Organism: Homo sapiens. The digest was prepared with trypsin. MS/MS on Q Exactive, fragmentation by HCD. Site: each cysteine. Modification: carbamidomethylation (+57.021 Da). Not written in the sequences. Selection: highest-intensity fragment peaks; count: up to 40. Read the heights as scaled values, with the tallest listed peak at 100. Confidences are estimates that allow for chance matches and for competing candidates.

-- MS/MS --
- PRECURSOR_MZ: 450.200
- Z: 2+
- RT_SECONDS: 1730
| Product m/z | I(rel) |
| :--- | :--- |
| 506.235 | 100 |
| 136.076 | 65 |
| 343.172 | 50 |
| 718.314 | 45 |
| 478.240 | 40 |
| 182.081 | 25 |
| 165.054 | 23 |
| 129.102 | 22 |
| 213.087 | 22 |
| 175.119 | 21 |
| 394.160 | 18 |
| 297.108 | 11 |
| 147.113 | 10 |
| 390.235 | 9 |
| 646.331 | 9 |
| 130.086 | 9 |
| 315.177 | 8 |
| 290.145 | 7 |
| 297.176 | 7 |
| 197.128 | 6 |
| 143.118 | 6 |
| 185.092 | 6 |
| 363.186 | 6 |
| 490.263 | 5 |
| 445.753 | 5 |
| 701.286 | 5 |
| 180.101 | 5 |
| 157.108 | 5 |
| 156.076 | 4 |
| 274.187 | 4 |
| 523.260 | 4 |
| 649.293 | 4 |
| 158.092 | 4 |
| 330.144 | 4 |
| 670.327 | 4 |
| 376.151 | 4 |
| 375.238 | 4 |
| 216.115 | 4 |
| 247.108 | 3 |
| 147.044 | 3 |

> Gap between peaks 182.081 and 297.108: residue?
The residue mass of aspartate (D) is 115.027, which matches the gap of 115.027.

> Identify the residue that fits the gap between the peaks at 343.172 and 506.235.
The observed gap, 163.063, agrees with the residue mass of tyrosine (Y), 163.063.

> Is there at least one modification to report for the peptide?
None.

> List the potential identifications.
  RGEYPDY | high, 95%

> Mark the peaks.
182.081: y1
297.108: y2
394.160: y3
343.172: b3
506.235: b4
718.314: b6
376.151: y3-H2O
701.286: b6-NH3
315.177: a3
478.240: a4
185.092: int. PD-CO
213.087: int. PD
136.076: imm Y

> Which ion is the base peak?
m/z 506.235 corresponds to b4, i.e. the first 4 residues (RGEY), charge 1+.